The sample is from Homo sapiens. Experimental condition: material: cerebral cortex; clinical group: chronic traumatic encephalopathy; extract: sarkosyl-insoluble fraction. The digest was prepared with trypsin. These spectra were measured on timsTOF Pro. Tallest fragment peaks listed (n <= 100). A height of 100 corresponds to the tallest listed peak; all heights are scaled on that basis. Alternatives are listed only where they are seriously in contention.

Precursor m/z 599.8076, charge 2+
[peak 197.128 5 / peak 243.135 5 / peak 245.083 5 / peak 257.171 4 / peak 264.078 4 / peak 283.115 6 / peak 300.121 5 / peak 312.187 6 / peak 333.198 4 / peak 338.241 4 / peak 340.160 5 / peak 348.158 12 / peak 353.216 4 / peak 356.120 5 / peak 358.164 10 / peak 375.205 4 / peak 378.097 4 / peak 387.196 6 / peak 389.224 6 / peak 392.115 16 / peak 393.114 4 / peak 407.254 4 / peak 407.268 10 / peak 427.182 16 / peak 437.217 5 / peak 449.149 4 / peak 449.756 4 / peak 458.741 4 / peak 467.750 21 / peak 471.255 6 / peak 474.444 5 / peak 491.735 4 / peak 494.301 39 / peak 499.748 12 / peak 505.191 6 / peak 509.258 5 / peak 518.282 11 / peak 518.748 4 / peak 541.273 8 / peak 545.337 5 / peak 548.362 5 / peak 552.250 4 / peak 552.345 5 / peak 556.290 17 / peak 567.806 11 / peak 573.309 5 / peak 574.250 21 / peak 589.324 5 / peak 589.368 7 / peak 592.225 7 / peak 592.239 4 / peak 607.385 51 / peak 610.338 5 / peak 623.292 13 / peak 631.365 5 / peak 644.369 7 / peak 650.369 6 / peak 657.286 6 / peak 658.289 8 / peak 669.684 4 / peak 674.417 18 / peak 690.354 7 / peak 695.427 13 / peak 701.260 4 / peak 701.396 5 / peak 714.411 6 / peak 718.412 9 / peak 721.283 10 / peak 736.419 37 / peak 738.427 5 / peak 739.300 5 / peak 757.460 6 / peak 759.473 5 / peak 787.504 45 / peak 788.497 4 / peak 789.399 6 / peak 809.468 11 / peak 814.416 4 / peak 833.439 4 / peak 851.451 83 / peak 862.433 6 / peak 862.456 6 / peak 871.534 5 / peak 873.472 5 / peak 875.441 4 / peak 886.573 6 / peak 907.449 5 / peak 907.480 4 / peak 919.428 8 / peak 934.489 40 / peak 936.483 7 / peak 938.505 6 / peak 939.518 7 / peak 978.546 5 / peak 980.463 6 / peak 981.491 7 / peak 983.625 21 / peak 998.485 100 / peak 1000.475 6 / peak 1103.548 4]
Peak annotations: 348.158 b3, 358.164 int(DEI), 392.115 int(M(ox)DE), 407.268 y3, 467.750 y8-CH4SO++, 494.301 y4, 499.748 y8++, 556.290 y9++, 567.806 precursor-CH4SO++, 589.368 y5-H2O, 592.225 b5, 607.385 y5, 718.412 y6-H2O, 736.419 y6, 833.439 y7-H2O, 851.451 y7, 934.489 y8-CH4SO, 980.463 y8-H2O, 998.485 y8
Plausible peptides:
  SLM(ox)DEISFLK 0.99
Modified residues: oxidation on M3
Chemical formula: C53H87N11O18S
Monoisotopic mass: 1197.5951 Da
Mass error: +4.6 ppm
Explained intensity: 47%
Bonds covered: 7 of 9
From protein: Neurofilament light polypeptide (NEFL, P07196)
Residues: 215-224
Precursor neutral mass: 1197.601 Da
Peptide ends: one end was not made by the enzyme
Order not fixed by the main ion series: F8-K10